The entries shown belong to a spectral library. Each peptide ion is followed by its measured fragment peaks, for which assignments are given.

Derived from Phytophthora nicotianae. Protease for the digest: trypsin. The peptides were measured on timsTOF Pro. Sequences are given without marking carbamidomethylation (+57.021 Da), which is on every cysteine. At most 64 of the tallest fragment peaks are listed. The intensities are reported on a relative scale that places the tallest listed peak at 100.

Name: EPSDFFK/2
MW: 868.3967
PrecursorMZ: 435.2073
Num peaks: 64
167.693 2
253.189 3
294.183 19 y2
296.797 1
299.216 1
305.167 3
319.149 3
321.154 2
326.249 4
348.135 2
350.142 6
363.811 2
370.689 2 y6^2
384.164 2
407.204 2
411.155 18 b4-H2O
411.411 2
412.728 2
413.164 2
417.243 2
433.178 2
441.254 17 y3
442.251 5
452.176 2
459.272 9
478.231 2
480.187 2
498.216 1
501.288 2
530.231 3
539.257 3 y4-NH3
556.278 36 y4
557.289 3
560.225 2
565.251 2
566.253 9
572.356 11
576.216 3
580.306 2
595.422 2
596.272 1
612.259 2
614.404 3
615.390 1
625.301 6 y5-H2O
629.680 2
643.308 100 y5
643.407 3
644.651 1
645.801 2
653.297 10
671.309 2
671.418 42
686.410 2
706.398 2
725.424 1
741.368 4
743.449 16
750.268 1
756.355 8
757.468 2
768.467 4
769.637 2
770.475 6
Posterior probability: 99%

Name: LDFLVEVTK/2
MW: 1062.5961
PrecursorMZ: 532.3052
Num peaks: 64
153.031 3
229.130 4
248.163 5 y2
330.176 4
345.227 2
347.147 2
352.500 2
376.189 25 b3
380.215 2
418.754 6
429.242 3
432.265 2
443.267 6
445.271 2
458.261 4 y4-H2O
461.278 4 a4
471.222 2
475.256 5 internal-DFLV
476.269 18 y4
480.233 6
482.754 2
489.277 9 b4
490.698 2
509.324 2
523.316 2
530.307 2
557.365 3
559.313 2
560.348 5 a5
567.379 3
568.307 3
575.343 66 y5
588.340 6 b5
589.302 2
609.343 4
619.318 2
627.183 3
642.201 3
661.386 3
670.399 2
688.427 73 y6
694.377 7
717.385 5 b6
718.394 6
727.414 2
729.396 2
774.411 3
807.465 5
817.455 3
819.478 2
820.472 8
835.497 100 y7
836.612 3
842.494 3
878.506 10
925.536 8
933.505 5 y8-NH3
950.520 62 y8
960.484 2
1063.584 12
1406.768 3
1494.785 3
1669.309 3
1901.041 3
Posterior probability: 99%

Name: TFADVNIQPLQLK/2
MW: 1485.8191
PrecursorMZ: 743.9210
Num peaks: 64
221.140 3
249.126 5 b2
320.163 3 b3
374.215 5
405.225 3
417.176 7 b4-H2O
435.185 12 b4
445.251 4
461.232 6
473.285 4
496.250 4
506.266 4 a5
516.251 7 b5-H2O
534.255 17 b5
547.280 3
570.292 4
574.331 5
577.275 4
598.396 61 y5
602.308 5
610.227 4
613.265 3
625.307 4
630.305 7
641.351 6
648.303 9 b6
655.380 5
674.387 4
709.430 15 y6-NH3
712.866 6
726.453 48 y6
735.418 5 precursor-NH3^2
750.393 3
761.387 19 b7
813.324 5
839.537 26 y7
851.429 3
869.473 3
871.427 3 b8-H2O
872.422 7 b8-NH3
889.447 14 b8
912.403 3
921.455 3
932.507 4
941.520 3
953.580 67 y8
964.546 4
986.507 3 b9
1011.463 4
1031.573 5
1052.661 20 y9
1082.516 7
1156.575 10
1167.675 23 y10
1238.714 42 y11
1240.731 3
1263.542 5
1285.622 3
1385.816 12
1467.645 15
1468.648 17
1470.795 27
1485.662 100
1488.770 18
Posterior probability: 99%

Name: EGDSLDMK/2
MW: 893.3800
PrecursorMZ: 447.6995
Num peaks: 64
249.132 4
252.065 3
270.162 3
278.154 15 y2
284.087 6 b3-H2O
288.137 4
316.153 6 internal-DSL
335.102 11
343.128 20
353.109 3
361.137 4
365.188 3
371.125 19 b4-H2O
373.144 7
375.171 9 y3-H2O
382.147 4
393.183 82 y3
395.181 11
403.162 5
425.222 4
430.176 5
438.201 23
466.194 17
470.185 4
484.204 10 b5-H2O
489.206 3
506.268 79 y4
553.230 5
575.291 4 y5-H2O
581.221 13
584.221 4
592.301 5
593.298 100 y5
593.392 3
599.231 24 b6-H2O
606.805 3
617.245 5 b6
634.334 5
637.305 6
661.331 3
663.326 4
668.267 4
689.348 4
690.312 6 y6-H2O
707.309 5
708.326 73 y6
710.322 9
747.325 35
752.365 3
765.346 83 y7
766.424 4
775.349 3
781.304 3
791.279 3
810.367 3
825.344 8
827.334 8
851.413 4
876.438 6
949.418 3
1071.438 4
1089.579 5
1230.636 5
1532.705 5
Posterior probability: 99%

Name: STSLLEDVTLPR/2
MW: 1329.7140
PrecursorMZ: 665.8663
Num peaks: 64
258.112 6 b3-H2O
272.174 6 y2
276.121 3 b3
343.198 4
371.192 11 b4-H2O
385.258 2 y3
389.202 9 b4
415.256 2 internal-TSLL
436.239 1
443.246 2
450.222 2
456.293 3
466.267 3
474.293 2 a5
486.305 20 y4
502.292 10 b5
528.313 5 y9^2
540.269 2
563.320 3 y10-NH3^2
575.305 1
585.370 10 y5
586.383 3
595.310 2
601.370 2
603.326 3
613.331 8 b6-H2O
626.289 3
631.331 4 b6
657.348 4 precursor-NH3^2
688.405 6
698.414 2
700.401 47 y6
723.416 2
728.354 3 b7-H2O
741.386 3
746.362 3 b7
759.433 5
771.516 2
809.413 3
811.432 5 y7-H2O
817.428 3 a8
827.424 2 b8-H2O
829.444 100 y7
845.426 7 b8
869.473 2
887.507 5
893.442 2
924.515 2 y8-H2O
928.461 2 b9-H2O
941.476 3
942.526 78 y8
943.647 2
946.475 3 b9
949.590 3
1002.518 8
1041.524 2
1055.621 16 y9
1115.614 10
1142.641 29 y10
1243.678 7 y11
1294.688 6
1295.711 3
1312.686 14
1331.708 21
Posterior probability: 99%